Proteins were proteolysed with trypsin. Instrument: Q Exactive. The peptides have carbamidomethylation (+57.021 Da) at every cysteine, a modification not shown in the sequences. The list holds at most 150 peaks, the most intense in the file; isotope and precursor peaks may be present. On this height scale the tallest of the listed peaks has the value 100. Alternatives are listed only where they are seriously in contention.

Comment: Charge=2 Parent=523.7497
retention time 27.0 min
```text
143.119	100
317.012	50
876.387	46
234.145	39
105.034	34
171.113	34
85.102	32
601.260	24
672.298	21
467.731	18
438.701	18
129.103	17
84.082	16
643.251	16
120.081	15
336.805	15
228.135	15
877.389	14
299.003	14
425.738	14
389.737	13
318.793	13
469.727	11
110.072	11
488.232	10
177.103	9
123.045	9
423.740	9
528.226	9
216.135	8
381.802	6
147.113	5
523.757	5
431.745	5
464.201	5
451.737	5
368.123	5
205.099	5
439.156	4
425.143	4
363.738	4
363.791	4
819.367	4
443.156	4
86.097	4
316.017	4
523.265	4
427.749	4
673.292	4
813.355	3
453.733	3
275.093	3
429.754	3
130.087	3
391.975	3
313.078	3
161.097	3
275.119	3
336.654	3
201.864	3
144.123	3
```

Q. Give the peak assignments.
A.
84.082 → Imm-K-NH3
110.072 → Imm-H
120.081 → Imm-F
129.103 → y1-H2O
130.087 → y1-NH3
143.119 → a2
144.123 → a2 13C
147.113 → y1
171.113 → b2
177.103 → internal GF-CO
205.099 → internal GF
216.135 → y2-H2O
228.135 → b3
234.145 → y2
336.654 → y6++
368.123 → internal HDD
438.701 → y8++
439.156 → internal AHDD
464.201 → y4
488.232 → y9++
601.260 → y5
672.298 → y6
813.355 → b8
819.367 → y7
876.387 → y8
877.389 → y8 13C

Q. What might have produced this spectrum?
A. AVGFAHDDSK - 0.99